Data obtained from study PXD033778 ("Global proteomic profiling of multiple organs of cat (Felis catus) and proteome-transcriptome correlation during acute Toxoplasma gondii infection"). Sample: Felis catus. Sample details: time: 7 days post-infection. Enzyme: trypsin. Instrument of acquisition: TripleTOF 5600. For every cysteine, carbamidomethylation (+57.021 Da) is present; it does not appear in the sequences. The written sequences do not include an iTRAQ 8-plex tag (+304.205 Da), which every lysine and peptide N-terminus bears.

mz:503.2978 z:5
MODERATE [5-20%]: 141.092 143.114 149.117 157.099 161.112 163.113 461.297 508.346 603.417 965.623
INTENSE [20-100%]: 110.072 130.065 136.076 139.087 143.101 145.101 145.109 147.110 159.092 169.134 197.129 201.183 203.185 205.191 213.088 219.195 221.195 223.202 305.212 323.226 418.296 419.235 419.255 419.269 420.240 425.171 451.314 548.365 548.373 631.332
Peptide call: NPDVGLKPVWYSPK 0.90
Mods: only the fixed ones
Elemental formula: C97[13C]21H186N27[15N]3O29
Monoisotopic mass: 2511.4618 Da
Error: -3.6 ppm
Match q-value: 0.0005
Species: Felis catus
Measured neutral mass: 2511.453 Da
Identified fragments: 451.314 = y1, 548.373 = y2, 419.255 = b1, 631.332 = b3, 603.417 = internal GLK, 136.076 = imm. Y, 159.092 = imm. W, 305.212 = cleaved tag